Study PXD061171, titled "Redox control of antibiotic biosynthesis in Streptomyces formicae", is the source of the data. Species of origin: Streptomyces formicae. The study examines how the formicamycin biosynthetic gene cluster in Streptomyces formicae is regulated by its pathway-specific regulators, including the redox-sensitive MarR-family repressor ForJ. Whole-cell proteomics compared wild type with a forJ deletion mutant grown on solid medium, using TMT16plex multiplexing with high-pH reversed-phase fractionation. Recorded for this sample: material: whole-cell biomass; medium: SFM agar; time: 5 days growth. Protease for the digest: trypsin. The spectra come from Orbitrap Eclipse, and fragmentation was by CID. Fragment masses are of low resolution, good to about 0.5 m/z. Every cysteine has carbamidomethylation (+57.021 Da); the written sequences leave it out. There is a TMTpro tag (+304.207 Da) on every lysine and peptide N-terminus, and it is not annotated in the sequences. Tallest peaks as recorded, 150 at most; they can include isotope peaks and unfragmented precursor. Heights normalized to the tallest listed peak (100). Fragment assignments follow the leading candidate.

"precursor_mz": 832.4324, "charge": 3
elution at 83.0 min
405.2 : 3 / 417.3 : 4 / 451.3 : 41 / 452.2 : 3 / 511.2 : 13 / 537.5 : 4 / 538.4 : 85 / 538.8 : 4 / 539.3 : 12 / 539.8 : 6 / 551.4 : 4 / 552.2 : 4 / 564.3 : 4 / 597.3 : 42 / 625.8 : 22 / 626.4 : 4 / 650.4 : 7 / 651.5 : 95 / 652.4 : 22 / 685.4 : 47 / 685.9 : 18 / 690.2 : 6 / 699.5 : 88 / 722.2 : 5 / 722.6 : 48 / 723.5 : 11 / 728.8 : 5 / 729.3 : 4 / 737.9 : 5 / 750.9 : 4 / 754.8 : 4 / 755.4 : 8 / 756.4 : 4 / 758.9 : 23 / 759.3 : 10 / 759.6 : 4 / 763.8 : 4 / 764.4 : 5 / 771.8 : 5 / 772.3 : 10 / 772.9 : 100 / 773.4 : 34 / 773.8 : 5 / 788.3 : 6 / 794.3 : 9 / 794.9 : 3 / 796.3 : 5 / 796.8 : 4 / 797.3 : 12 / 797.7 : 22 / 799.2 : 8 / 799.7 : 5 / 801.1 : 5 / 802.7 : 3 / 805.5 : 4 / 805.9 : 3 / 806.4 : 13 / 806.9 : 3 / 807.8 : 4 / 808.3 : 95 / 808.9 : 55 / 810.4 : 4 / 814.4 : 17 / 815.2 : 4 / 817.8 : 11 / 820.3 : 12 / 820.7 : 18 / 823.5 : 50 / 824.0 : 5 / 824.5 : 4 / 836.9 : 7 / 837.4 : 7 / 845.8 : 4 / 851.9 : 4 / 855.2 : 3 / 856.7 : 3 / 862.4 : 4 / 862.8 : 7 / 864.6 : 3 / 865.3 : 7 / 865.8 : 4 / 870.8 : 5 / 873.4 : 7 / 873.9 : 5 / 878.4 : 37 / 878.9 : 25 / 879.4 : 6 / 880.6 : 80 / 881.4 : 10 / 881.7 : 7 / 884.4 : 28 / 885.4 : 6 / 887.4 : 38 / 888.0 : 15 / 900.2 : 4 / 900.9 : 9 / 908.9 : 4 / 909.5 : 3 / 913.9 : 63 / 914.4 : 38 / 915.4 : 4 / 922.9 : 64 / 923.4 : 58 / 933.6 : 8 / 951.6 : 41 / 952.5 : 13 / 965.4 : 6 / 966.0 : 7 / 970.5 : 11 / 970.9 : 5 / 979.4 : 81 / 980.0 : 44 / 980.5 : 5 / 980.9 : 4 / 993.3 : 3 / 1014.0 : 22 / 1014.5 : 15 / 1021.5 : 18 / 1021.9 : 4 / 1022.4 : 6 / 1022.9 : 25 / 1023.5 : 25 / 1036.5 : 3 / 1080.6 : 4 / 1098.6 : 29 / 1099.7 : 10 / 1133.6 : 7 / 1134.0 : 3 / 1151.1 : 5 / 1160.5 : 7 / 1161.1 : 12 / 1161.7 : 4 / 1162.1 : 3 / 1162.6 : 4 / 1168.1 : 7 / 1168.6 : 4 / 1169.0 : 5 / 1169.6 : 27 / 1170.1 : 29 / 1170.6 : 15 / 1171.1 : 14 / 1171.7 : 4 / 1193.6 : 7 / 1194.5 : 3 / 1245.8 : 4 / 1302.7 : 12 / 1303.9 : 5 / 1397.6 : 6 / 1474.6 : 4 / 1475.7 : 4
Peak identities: [(772.9, "b(10)^2+"), (808.3, "b(11)^2+"), (651.5, "y(3)"), (699.5, "b(9)^2+"), (538.4, "y(2)"), (979.4, "b(15)^2+"), (880.6, "y(6)"), (922.9, "b(14)^2+"), (913.9, "b(14)-H2O^2+"), (823.5, "y(5)"), (722.6, "y(4)"), (597.3, "b(7)^2+"), (951.6, "y(7)"), (451.3, "y(1)"), (887.4, "b(13)^2+"), (1098.6, "y(8)"), (884.4, "b(4)"), (878.9, "b(13)-NH3^2+ or b(13)-H2O^2+"), (1022.9, "b(16)^2+"), (625.8, "b(8)^2+"), (1014.0, "b(16)-H2O^2+"), (652.4, "y(3) isotope"), (1021.5, "b(5)"), (511.2, "b(5)^2+"), (806.4, "y(13)^2+"), (952.5, "y(7) isotope"), (1302.7, "y(10)"), (970.5, "b(15)-H2O^2+"), (723.5, "y(4) isotope"), (1099.7, "y(8) isotope"), (881.4, "y(6) isotope"), (933.6, "y(7)-H2O"), (755.4, "b(3)"), (836.9, "b(12)^2+"), (1193.6, "b(7)"), (885.4, "b(4) isotope"), (1397.6, "b(9)"), (737.9, "y(12)^2+"), (1303.9, "y(10) isotope"), (756.4, "b(3) isotope"), (1245.8, "y(9)"), (805.5, "y(5)-H2O"), (452.2, "y(1) isotope"), (1194.5, "b(7) isotope")]
Best candidate: TYWEHGN(+0.98)GFFAGTALSK, probability 98%
PTMs: deamidation on N7
Molecular formula: C104[13C]14H169N23[15N]4O32
Calculated monoisotopic mass: 2494.2778 Da
Precursor mass error: -1.0 ppm
Intensity explained: 57%
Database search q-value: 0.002
Protein's organism: Streptomyces formicae
Neutral mass: 2494.275 Da
Order not shown by the fragments: T1-W3, G6-N7